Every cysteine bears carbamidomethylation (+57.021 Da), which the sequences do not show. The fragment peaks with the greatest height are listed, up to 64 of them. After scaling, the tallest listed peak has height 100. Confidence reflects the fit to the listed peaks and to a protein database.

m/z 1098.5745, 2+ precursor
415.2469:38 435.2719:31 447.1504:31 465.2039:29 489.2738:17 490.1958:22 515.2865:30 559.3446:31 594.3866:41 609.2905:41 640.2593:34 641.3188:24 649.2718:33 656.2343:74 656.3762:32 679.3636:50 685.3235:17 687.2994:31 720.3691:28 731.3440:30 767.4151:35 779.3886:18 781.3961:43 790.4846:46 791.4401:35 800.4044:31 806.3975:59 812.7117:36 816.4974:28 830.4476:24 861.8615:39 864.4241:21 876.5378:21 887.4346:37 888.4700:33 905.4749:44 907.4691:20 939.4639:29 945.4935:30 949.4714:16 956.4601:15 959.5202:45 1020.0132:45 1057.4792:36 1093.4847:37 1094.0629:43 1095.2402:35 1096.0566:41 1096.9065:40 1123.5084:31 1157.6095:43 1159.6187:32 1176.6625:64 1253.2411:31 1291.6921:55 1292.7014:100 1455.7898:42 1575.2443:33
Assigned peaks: 435.27 [y3], 790.48 [y6], 806.40 [b7], 830.45 [y15-H2O(2+)], 905.47 [b8], 1176.66 [y10], 1291.69 [y11]
Best hit: FELELSSVDPSTTLLEFLR (probable, 90%)
Modified residues: none
Monoisotopic mass: 2195.1362 Da
Error: -0.8 ppm
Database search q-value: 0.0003
Precursor neutral mass: 2195.134 Da

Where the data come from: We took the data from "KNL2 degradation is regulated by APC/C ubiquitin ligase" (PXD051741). This sample is of Arabidopsis thaliana origin. Sample conditions: extract: IgG bead affinity purification, in-gel tryptic digest. Proteins were cut into peptides with trypsin. The instrument used was maXis.